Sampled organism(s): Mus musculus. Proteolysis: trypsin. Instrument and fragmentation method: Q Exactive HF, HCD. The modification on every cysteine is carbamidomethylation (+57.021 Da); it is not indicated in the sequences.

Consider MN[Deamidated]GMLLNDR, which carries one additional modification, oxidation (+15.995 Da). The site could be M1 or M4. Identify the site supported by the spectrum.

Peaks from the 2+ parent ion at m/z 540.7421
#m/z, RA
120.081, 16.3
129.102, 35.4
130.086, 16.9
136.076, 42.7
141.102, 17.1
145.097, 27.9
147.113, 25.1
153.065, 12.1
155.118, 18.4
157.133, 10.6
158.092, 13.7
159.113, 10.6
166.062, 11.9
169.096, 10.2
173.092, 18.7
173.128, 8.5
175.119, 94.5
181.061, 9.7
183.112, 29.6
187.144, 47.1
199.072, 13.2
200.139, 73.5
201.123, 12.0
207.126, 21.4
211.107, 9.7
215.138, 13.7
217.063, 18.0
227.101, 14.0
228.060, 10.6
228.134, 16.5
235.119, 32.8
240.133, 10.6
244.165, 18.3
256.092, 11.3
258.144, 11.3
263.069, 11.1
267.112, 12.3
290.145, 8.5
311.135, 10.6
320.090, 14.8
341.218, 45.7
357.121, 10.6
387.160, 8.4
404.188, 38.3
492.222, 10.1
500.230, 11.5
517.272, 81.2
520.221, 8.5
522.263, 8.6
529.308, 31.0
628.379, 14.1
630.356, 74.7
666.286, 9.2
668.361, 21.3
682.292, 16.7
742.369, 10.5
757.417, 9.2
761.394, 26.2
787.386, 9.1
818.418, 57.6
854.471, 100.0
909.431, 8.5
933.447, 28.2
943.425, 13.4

The signal assigned to y6 at 761.394, y7 at 818.418 and y8 at 933.447 is compatible with M1 and not with M4. The modification is located at M1, i.e. M[Oxidation]N[Deamidated]GMLLNDR.

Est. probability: 99%
Assigned peaks:
175.119,y1
290.145,y2
404.188,y3
517.272,y4
630.356,y5
761.394,y6
818.418,y7
933.447,y8
263.069,b2
320.090,b3
158.092,y1-NH3
387.160,y3-NH3
199.072,b2-CH4SO
256.092,b3-CH4SO
341.218,internal LLN